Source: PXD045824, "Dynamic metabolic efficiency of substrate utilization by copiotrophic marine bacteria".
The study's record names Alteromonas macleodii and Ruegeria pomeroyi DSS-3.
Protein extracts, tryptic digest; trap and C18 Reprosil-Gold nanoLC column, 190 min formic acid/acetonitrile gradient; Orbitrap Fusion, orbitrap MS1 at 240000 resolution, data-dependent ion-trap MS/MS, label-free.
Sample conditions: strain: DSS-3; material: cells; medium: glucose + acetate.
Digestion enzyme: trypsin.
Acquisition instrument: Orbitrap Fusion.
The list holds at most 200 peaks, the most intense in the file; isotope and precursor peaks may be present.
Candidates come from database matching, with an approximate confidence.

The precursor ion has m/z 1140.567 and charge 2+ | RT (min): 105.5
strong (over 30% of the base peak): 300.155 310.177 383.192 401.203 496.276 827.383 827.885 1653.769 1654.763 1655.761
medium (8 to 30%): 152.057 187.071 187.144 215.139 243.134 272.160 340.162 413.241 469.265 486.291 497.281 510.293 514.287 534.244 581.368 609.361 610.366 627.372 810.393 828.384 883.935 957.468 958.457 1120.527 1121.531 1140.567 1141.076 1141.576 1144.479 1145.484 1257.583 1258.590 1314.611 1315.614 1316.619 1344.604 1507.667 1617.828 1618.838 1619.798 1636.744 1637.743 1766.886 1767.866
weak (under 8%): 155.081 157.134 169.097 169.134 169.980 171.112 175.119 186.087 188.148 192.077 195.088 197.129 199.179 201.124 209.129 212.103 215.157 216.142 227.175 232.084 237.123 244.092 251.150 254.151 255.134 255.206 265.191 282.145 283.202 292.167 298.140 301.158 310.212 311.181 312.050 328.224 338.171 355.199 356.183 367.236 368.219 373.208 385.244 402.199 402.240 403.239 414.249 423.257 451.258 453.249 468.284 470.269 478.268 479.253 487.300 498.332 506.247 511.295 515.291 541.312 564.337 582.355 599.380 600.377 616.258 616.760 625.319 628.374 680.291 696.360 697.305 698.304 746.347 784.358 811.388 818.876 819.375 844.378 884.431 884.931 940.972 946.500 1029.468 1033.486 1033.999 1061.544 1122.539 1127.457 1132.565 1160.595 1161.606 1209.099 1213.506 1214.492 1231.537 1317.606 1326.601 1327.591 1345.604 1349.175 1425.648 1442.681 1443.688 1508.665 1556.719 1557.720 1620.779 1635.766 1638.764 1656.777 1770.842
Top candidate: TLGELLPNQGHYFNADSLYK 0.99
Mods: none; Chemical formula: C104H154N26O32; Theoretical neutral mass: 2279.1222 Da; Explained intensity: 73%; Bonds covered: 17 of 19; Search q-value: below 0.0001
Annotation: 171.112 internal LG, 186.087 internal QG, 187.071 internal GE, 187.144 a2, 188.148 a2 iso1, 195.088 internal GH, 197.129 b2-H2O, 199.179 internal LL-CO, 201.124 internal SL, 212.103 internal PN, 215.139 b2, 216.142 b2 iso1, 227.175 internal LL, 243.134 internal EL, 254.151 b3-H2O, 272.160 b3, 282.145 internal LGE-H2O, 292.167 y2-H2O, 300.155 internal LGE, 301.158 internal LGE iso1, 310.177 y2, 311.181 y2 iso1, 340.162 internal PNQ, 373.208 a4, 383.192 b4-H2O, 401.203 b4, 413.241 internal LGEL, 423.257 y3, 486.291 a5, 496.276 b5-H2O, 497.281 b5-H2O iso1, 510.293 y4, 511.295 y4 iso1, 514.287 b5, 515.291 b5 iso1, 534.244 internal PNQGH, 599.380 a6, 609.361 b6-H2O, 610.366 b6-H2O iso1, 625.319 y5, 627.372 b6, 628.374 b6 iso1, 696.360 y6, 697.305 internal PNQGHY, 698.304 internal PNQGHY iso1, 810.393 y7, 818.876 y14-NH3²⁺, 819.375 y14-NH3²⁺ iso1, 827.383 y14²⁺, 827.885 y14²⁺ iso1, 828.384 y14²⁺ iso2, 883.935 y15²⁺, 884.431 y15²⁺ iso1, 884.931 y15²⁺ iso2, 957.468 y8, 1120.527 y9, 1121.531 y9 iso1, 1122.539 y9 iso2, 1140.567 parent²⁺, 1141.076 parent²⁺ iso1, 1141.576 parent²⁺ iso2, 1160.595 b11, 1161.606 b11 iso1, 1257.583 y10, 1258.590 y10 iso1, 1314.611 y11, 1315.614 y11 iso1, 1316.619 y11 iso2, 1425.648 y12-NH3, 1442.681 y12, 1556.719 y13, 1557.720 y13 iso1, 1635.766 y14-H2O, 1636.744 y14-NH3, 1637.743 y14-NH3 iso1, 1653.769 y14, 1654.763 y14 iso1, 1655.761 y14 iso2, 1656.777 y14 iso3, 1770.842 b16